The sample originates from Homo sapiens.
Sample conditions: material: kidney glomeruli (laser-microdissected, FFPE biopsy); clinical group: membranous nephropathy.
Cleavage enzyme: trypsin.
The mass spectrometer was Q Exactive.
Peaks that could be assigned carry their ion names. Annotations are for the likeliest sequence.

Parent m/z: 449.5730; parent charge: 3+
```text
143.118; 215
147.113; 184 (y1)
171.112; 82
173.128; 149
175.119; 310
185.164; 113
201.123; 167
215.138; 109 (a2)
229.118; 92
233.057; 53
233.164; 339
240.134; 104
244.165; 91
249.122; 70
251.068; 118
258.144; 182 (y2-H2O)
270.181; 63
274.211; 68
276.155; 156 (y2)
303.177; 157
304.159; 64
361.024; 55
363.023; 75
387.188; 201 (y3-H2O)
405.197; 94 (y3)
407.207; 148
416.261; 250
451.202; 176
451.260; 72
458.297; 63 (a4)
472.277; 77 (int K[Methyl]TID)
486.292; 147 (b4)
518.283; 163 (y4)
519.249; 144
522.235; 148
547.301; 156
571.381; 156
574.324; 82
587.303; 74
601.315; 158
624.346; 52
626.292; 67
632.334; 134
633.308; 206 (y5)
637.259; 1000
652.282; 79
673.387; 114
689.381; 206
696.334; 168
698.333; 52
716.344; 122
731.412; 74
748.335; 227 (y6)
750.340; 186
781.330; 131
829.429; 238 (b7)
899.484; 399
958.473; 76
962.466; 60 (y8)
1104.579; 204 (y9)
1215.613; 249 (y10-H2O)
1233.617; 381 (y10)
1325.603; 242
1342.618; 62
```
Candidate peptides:
  LEK[Methyl]TIDDLEEK: 80%
  LE[Methyl]KTIDDLEEK: 5%
Same sequence; the site is what is uncertain.
Protein match: Tropomyosin alpha-4 chain (TPM4, P67936); Precursor neutral mass: 1345.697 Da